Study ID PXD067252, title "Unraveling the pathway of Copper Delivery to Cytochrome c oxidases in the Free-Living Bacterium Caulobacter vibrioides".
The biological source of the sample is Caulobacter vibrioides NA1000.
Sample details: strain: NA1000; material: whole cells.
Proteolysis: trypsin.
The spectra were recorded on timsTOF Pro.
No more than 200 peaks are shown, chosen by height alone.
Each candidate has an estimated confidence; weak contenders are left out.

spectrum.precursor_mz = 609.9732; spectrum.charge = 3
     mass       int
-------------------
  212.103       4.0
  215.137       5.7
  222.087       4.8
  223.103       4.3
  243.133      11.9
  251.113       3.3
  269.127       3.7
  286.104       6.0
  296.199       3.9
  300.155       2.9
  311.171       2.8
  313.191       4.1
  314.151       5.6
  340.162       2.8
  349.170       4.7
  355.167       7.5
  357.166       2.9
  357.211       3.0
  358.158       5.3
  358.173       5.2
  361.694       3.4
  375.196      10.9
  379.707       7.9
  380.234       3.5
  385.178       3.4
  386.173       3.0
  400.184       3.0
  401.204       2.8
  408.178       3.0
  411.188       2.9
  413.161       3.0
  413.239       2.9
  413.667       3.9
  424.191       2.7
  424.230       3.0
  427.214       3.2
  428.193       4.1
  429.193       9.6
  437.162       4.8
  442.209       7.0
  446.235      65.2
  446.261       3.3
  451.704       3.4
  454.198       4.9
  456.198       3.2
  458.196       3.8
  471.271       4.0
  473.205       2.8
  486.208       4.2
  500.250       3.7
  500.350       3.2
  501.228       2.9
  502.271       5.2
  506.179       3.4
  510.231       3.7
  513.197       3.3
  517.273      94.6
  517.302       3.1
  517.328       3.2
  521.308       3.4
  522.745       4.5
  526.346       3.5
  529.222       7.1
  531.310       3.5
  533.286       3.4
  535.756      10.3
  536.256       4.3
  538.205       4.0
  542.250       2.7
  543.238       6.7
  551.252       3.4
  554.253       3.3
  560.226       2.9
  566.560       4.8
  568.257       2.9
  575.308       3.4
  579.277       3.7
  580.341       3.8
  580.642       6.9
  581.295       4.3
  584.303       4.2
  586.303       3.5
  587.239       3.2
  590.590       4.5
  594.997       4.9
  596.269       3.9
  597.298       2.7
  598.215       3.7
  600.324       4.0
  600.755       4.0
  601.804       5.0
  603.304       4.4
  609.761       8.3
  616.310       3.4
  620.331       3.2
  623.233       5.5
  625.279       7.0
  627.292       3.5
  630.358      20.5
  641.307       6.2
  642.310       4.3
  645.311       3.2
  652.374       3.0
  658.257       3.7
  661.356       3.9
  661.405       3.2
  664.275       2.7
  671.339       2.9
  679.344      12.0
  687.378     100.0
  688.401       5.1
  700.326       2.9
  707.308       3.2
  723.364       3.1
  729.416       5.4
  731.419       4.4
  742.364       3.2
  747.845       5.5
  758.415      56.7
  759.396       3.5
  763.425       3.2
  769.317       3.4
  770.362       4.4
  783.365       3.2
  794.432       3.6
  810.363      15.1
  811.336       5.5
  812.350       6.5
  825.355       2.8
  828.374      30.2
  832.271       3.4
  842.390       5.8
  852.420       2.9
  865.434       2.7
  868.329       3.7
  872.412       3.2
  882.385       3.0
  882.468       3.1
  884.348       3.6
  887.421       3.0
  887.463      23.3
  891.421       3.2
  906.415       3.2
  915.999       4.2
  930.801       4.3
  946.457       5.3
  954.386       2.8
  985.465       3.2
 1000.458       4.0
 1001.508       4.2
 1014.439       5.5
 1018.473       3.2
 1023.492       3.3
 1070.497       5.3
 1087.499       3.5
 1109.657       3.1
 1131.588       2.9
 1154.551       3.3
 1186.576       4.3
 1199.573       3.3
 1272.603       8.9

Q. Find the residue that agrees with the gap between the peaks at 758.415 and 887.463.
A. Subtraction gives 129.048, which matches the residue mass of glutamate (E) (129.043).

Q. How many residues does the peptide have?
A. 18 residues in total.

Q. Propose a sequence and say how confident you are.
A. AVNDELGELEAGLAAAER
Est. probability: 99%

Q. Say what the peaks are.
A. 215.14 -> internal EL-28; 243.13 -> internal EL; 300.16 -> internal ELG; 358.16 -> internal DEL; 358.17 -> y3-17; 375.20 -> y3; 379.71 -> y8^2; 400.18 -> b4; 413.24 -> internal LGEL; 446.24 -> y4; 500.25 -> y5-17; 501.23 -> a5; 517.27 -> y5; 529.22 -> b5; 625.28 -> b6-17; 630.36 -> y6; 687.38 -> y7; 758.42 -> y8; 810.36 -> b8-18; 811.34 -> b8-17; 828.37 -> b8; 887.46 -> y9; 1070.50 -> b10

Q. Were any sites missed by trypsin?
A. None.

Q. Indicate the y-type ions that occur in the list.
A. y3, y4, y5, y6, y7, y8 and y9.

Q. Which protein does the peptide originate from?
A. Ribosomal RNA small subunit methyltransferase H (rsmH, B8H0A2), residues 203 to 220.

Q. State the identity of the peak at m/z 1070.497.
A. It is b10 at m/z 1070.497: the first 10 residues (AVNDELGELE), charge 1+.